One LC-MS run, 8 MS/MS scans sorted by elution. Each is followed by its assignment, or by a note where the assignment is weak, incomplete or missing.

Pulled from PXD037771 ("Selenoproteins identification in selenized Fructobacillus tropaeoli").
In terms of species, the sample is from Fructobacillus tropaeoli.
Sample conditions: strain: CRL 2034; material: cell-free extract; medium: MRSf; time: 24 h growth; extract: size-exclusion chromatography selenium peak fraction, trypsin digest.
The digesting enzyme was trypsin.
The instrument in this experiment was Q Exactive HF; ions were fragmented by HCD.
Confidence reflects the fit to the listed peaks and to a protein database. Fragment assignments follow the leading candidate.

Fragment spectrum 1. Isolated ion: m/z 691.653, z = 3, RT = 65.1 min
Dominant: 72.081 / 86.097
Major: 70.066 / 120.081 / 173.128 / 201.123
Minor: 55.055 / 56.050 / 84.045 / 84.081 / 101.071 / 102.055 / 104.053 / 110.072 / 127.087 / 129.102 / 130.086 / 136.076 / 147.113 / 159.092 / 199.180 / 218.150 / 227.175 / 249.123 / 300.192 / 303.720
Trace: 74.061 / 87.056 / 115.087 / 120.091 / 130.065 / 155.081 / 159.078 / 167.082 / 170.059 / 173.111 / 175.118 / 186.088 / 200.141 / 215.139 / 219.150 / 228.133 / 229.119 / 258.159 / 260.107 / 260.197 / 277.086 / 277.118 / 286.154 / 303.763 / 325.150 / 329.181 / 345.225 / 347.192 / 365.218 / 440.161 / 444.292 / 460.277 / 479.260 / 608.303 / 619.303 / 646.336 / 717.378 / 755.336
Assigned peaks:
| m/z | ion |
|---|---|
| 147.113 | y1 +K |
| 74.061 | y1²⁺ |
| 218.150 | y2 +A |
| 365.218 | y3 +F |
| 479.260 | y4 +N |
| 608.303 | y5 +E |
| 755.336 | y6 +M(+15.99) |
| 201.123 | b2 +TV |
| 300.192 | b3 +V |
| 129.102 | y1-H2O |
| 130.086 | y1-NH3 |
| 200.141 | y2-H2O |
| 173.128 | a2 |
| 127.087 | int GP-CO |
| 155.081 | int GP |
| 249.123 | int FE-CO |
| 258.159 | int VW-CO |
| 277.086 | int EM(+15.99) |
| 277.118 | int FE |
| 286.154 | int VW |
| 70.066 | imm. P |
| 72.081 | imm. V |
| 84.045 | imm. E-H2O |
| 84.081 | imm. K-NH3 |
| 87.056 | imm. N |
| 102.055 | imm. E |
| 104.053 | imm. M |
| 120.081 | imm. F |
| 159.092 | imm. W |
Proposed sequence: TVVWN(+0.98)GPMGVFEM(+15.99)ENFAK
Certainty: 0.65

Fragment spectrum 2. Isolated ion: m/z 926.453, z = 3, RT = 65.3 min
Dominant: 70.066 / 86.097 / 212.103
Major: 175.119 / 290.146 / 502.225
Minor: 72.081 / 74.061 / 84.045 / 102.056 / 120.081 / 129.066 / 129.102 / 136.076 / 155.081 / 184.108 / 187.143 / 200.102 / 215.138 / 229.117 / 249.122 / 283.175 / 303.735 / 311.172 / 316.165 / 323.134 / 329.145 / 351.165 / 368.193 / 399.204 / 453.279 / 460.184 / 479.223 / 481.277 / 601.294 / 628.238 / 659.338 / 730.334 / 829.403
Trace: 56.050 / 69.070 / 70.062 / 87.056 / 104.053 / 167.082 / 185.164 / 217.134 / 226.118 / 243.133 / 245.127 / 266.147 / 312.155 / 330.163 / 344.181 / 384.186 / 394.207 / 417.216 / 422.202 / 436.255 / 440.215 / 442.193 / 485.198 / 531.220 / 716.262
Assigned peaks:
| m/z | ion |
|---|---|
| 175.119 | y1 +R |
| 290.146 | y2 +D |
| 502.225 | y4 +PD |
| 601.294 | y5 +V |
| 730.334 | y6 +E |
| 829.403 | y7 +V |
| 129.066 | b2 +AG |
| 200.102 | b3 +A |
| 329.145 | b4 +E |
| 460.184 | b5 +M |
| 531.220 | b6 +A |
| 485.198 | y4-NH3 |
| 628.238 | b7-NH3 |
| 184.108 | int PN-CO |
| 187.143 | int TI-CO |
| 212.103 | int PN |
| 215.138 | int TI |
| 217.134 | int PF-CO |
| 229.117 | int VE |
| 243.133 | int IE |
| 245.127 | int PF |
| 311.172 | int PNV |
| 312.155 | int VPD |
| 316.165 | int PFA |
| 344.181 | int TIE |
| 368.193 | int PNVG |
| 417.216 | int PFAT |
| 440.215 | int EPNV |
| 481.277 | int PNVGI |
| 659.338 | int PFATIE |
| 70.066 | imm. P |
| 72.081 | imm. V |
| 74.061 | imm. T |
| 84.045 | imm. E-H2O |
| 86.097 | imm. L/I |
| 87.056 | imm. N |
| 102.056 | imm. E |
| 104.053 | imm. M |
| 120.081 | imm. F |
| 136.076 | imm. Y |
Proposed sequence: AGAEMANYPFATIEPNVGIVEVPDDR as its M+2 isotope
Certainty: 0.90
Backbone bonds with an ion: 11 of 25

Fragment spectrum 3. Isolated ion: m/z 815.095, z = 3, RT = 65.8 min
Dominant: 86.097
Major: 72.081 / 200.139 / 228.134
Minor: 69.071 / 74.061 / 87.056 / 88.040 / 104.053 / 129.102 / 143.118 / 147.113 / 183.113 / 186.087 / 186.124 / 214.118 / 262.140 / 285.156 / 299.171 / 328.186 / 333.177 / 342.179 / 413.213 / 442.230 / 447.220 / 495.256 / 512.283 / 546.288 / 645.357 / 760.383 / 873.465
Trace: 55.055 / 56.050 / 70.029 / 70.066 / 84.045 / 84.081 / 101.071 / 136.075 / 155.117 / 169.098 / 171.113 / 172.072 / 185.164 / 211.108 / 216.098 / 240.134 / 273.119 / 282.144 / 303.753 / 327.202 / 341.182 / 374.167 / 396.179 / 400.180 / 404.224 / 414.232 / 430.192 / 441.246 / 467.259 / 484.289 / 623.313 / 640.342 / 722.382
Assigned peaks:
| m/z | ion |
|---|---|
| 147.113 | y1 +K |
| 74.061 | y1²⁺ |
| 262.140 | y2 +D |
| 333.177 | y3 +A |
| 447.220 | y4 +N |
| 546.288 | y5 +V |
| 645.357 | y6 +V |
| 760.383 | y7 +D |
| 873.465 | y8 +L |
| 228.134 | b2 +NL |
| 299.171 | b3 +A |
| 413.213 | b4 +N |
| 512.283 | b5 +V |
| 640.342 | b6 +Q |
| 129.102 | y1-H2O |
| 430.192 | y4-NH3 |
| 211.108 | b2-NH3 |
| 282.144 | b3-NH3 |
| 495.256 | b5-NH3 |
| 623.313 | b6-NH3 |
| 722.382 | b7-NH3 |
| 87.056 | a1 |
| 200.139 | a2 |
| 484.289 | a5 |
| 143.118 | int GI-CO |
| 171.113 | int GI |
| 172.072 | int NG |
| 186.087 | int AN |
| 186.124 | int NV-CO |
| 214.118 | int NV |
| 216.098 | int TN |
| 273.119 | int TNG |
| 285.156 | int ANV |
| 327.202 | int VQV |
| 328.186 | int VLD |
| 342.179 | int NVQ |
| 374.167 | int TTNG |
| 400.180 | int VNAD |
| 441.246 | int NVQV |
| 442.230 | int NVLD |
| 72.081 | imm. V |
| 84.045 | imm. Q-NH3 |
| 84.081 | imm. K-NH3 |
| 86.097 | imm. L/I |
| 88.040 | imm. D |
| 101.071 | imm. Q |
| 104.053 | imm. M |
Proposed sequence: NLANVQVMTTNGINVLDVVNADK as its M+1 isotope
Certainty: 0.95
Backbone bonds with an ion: 13 of 22

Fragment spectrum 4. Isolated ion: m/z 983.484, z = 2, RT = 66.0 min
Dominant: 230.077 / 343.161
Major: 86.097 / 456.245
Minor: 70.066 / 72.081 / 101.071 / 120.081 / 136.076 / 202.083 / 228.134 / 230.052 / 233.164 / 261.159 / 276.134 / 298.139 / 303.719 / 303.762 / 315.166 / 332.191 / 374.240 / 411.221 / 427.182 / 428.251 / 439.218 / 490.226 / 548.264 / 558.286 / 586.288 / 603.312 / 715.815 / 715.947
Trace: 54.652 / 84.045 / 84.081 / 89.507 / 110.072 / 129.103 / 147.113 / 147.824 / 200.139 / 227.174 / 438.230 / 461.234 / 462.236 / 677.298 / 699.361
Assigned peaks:
| m/z | ion |
|---|---|
| 147.113 | y1 +K |
| 261.159 | y3 +GG |
| 332.191 | y4 +A |
| 461.234 | y5 +E |
| 548.264 | y6 +S |
| 230.077 | b2 +DN |
| 343.161 | b3 +L |
| 456.245 | b4 +I |
| 603.312 | b5 +F |
| 129.103 | y1-H2O |
| 438.230 | b4-H2O |
| 439.218 | b4-NH3 |
| 586.288 | b5-NH3 |
| 202.083 | a2 |
| 315.166 | a3 |
| 428.251 | a4 |
| 200.139 | int NL-CO |
| 227.174 | int LI |
| 228.134 | int NL |
| 276.134 | int FQ |
| 298.139 | int PAE |
| 427.182 | int PAEE |
| 70.066 | imm. P |
| 84.045 | imm. E-H2O |
| 84.081 | imm. K-NH3 |
| 86.097 | imm. L/I |
| 101.071 | imm. Q |
| 120.081 | imm. F |
Proposed sequence: DNLIFIFQPAEESEAGGK as its M+1 isotope
Certainty: 0.99
Backbone bonds with an ion: 9 of 17

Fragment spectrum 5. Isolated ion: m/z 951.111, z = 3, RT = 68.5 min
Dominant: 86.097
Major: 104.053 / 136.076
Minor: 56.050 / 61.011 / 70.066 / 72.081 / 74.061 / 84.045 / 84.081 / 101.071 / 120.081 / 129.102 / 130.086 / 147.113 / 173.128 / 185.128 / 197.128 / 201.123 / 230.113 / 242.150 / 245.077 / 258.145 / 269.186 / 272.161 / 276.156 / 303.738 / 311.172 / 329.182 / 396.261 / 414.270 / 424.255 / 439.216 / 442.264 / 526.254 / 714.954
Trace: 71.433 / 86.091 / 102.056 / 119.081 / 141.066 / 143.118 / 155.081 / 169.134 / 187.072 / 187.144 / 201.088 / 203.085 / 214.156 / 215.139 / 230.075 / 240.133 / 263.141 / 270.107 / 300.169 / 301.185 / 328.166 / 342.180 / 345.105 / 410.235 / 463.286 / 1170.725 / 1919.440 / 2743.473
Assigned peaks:
| m/z | ion |
|---|---|
| 147.113 | y1 +K |
| 74.061 | y1²⁺ |
| 276.156 | y2 +E |
| 439.216 | y3 +Y |
| 526.254 | y4 +S |
| 201.123 | b2 +SL |
| 272.161 | b3 +A |
| 329.182 | b4 +G |
| 442.264 | b5 +I |
| 129.102 | y1-H2O |
| 130.086 | y1-NH3 |
| 258.145 | y2-H2O |
| 311.172 | b4-H2O |
| 424.255 | b5-H2O |
| 173.128 | a2 |
| 301.185 | a4 |
| 414.270 | a5 |
| 185.128 | int LA |
| 187.072 | int AD |
| 187.144 | int LT-CO |
| 197.128 | int LT-H2O |
| 203.085 | int MA |
| 215.139 | int LT |
| 230.075 | int DN |
| 230.113 | int TQ |
| 242.150 | int LAG |
| 345.105 | int DND |
| 72.081 | imm. V |
| 84.045 | imm. E-H2O |
| 84.081 | imm. K-NH3 |
| 86.097 | imm. L/I |
| 101.071 | imm. Q |
| 102.056 | imm. E |
| 104.053 | imm. M |
| 136.076 | imm. Y |
Proposed sequence: SLAGIVN(+0.98)GTTNYMLTQMADNDLSYEK as its M+1 isotope
Certainty: 0.60
Competing matches: SLAGIVNGTTN(+0.98)YMLTQMADNDLSYEK as its M+1 isotope (prob. 0.10); SLAGIVNGTTNYMLTQMADN(+0.98)DLSYEK as its M+1 isotope (prob. 0.10)

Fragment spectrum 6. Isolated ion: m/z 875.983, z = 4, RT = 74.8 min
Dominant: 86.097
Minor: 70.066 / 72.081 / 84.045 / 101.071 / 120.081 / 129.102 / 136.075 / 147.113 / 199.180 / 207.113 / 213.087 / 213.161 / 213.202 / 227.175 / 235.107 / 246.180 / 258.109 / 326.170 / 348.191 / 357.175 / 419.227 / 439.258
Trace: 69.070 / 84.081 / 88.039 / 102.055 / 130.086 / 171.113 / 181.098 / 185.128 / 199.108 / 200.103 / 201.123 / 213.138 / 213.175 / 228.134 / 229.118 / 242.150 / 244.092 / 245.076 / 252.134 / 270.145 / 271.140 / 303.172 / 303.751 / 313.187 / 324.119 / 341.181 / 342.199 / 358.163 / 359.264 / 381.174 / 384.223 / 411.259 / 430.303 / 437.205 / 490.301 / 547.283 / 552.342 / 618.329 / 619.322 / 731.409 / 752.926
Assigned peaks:
| m/z | ion |
|---|---|
| 147.113 | y1 +K |
| 246.180 | y2 +V |
| 359.264 | y3 +L |
| 430.303 | y4 +A |
| 752.926 | y15²⁺ |
| 235.107 | b2 +AY |
| 348.191 | b3 +I |
| 419.227 | b4 +A |
| 547.283 | b5 +Q |
| 618.329 | b6 +A |
| 731.409 | b7 +L |
| 129.102 | y1-H2O |
| 130.086 | y1-NH3 |
| 207.113 | a2 |
| 171.113 | int PT-CO |
| 181.098 | int PT-H2O |
| 185.128 | int IA |
| 199.108 | int PT |
| 199.180 | int LL-CO |
| 200.103 | int AQ |
| 201.123 | int DL-CO |
| 213.087 | int PD |
| 213.161 | int LV |
| 227.175 | int LL |
| 228.134 | int VQ |
| 229.118 | int DL |
| 245.076 | int DE |
| 252.134 | int PTA-H2O |
| 258.109 | int QE |
| 270.145 | int PTA |
| 271.140 | int AQA |
| 313.187 | int IAQ |
| 326.170 | int PDL |
| 341.181 | int PTAA |
| 342.199 | int DLL |
| 357.175 | int VQE |
| 358.163 | int LDE |
| 384.223 | int IAQA |
| 439.258 | int PDLL |
| 552.342 | int PDLLI |
| 70.066 | imm. P |
| 72.081 | imm. V |
| 84.045 | imm. E-H2O |
| 84.081 | imm. K-NH3 |
| 86.097 | imm. L/I |
| 88.039 | imm. D |
| 101.071 | imm. Q |
| 102.055 | imm. E |
| 136.075 | imm. Y |
Proposed sequence: AYIAQALVQEPDLLILDEPTAALDANHALALVK as its M+1 isotope
Certainty: 0.90
Backbone bonds with an ion: 11 of 32

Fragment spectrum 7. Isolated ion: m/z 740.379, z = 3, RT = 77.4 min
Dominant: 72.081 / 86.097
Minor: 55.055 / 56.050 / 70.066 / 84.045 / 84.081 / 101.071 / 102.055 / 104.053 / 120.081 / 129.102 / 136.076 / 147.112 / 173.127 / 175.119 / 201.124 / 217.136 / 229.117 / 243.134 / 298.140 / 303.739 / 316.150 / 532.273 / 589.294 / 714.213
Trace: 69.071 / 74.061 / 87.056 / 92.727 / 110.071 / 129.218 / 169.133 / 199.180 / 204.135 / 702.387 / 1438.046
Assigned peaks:
| m/z | ion |
|---|---|
| 147.112 | y1 +K |
| 74.061 | y1²⁺ |
| 204.135 | y2 +G |
| 532.273 | y6 |
| 589.294 | y7 +G |
| 702.387 | y8 +I |
| 229.117 | b2 +DI |
| 316.150 | b3 +S |
| 129.102 | y1-H2O |
| 298.140 | b3-H2O |
| 201.124 | a2 |
| 70.066 | imm. P |
| 72.081 | imm. V |
| 84.045 | imm. E-H2O |
| 84.081 | imm. K-NH3 |
| 86.097 | imm. L/I |
| 87.056 | imm. N |
| 102.055 | imm. E |
| 104.053 | imm. M |
Proposed sequence: DISLDVMANEVVVMIGPSGSGK as its M+1 isotope
Certainty: 0.85
Backbone bonds with an ion: 7 of 21

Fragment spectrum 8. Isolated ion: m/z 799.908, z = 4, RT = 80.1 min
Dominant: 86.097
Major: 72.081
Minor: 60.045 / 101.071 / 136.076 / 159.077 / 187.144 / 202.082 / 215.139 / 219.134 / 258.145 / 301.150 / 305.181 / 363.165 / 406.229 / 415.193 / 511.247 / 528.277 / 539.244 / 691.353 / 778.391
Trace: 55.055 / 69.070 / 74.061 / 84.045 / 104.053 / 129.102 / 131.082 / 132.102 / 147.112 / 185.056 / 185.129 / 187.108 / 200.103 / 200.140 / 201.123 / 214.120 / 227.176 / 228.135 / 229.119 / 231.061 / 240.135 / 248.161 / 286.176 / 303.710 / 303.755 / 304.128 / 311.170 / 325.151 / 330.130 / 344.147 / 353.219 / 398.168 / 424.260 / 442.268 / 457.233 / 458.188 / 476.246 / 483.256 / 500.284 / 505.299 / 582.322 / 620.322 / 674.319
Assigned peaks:
| m/z | ion |
|---|---|
| 147.112 | y1 +K |
| 74.061 | y1²⁺ |
| 248.161 | y2 +T |
| 305.181 | y3 +G |
| 406.229 | y4 +T |
| 505.299 | y5 +V |
| 620.322 | y6 +D |
| 778.391 | y8 +SA |
| 202.082 | b2 +SN |
| 301.150 | b3 +V |
| 415.193 | b4 +N |
| 528.277 | b5 +I |
| 129.102 | y1-H2O |
| 185.056 | b2-NH3 |
| 398.168 | b4-NH3 |
| 511.247 | b5-NH3 |
| 674.319 | b6-NH3 |
| 60.045 | a1 |
| 500.284 | a5 |
| 131.082 | int AS-CO |
| 159.077 | int AS |
| 185.129 | int LA |
| 187.144 | int TL-CO |
| 200.103 | int AQ |
| 200.140 | int NI-CO |
| 201.123 | int VT |
| 214.120 | int NV |
| 215.139 | int TL |
| 227.176 | int LI |
| 228.135 | int NI |
| 229.119 | int ID |
| 231.061 | int DD |
| 240.135 | int GVT-H2O |
| 258.145 | int GVT |
| 286.176 | int TLA |
| 330.130 | int DDV |
| 344.147 | int IDD |
| 363.165 | int YAQ |
| 476.246 | int IYAQ |
| 72.081 | imm. V |
| 84.045 | imm. Q-NH3 |
| 86.097 | imm. L/I |
| 101.071 | imm. Q |
| 136.076 | imm. Y |
Proposed sequence: SNVNIYAQLIDDVAGVTLASASSQSADVTGTK as its M+1 isotope
Certainty: 0.90
Backbone bonds with an ion: 11 of 31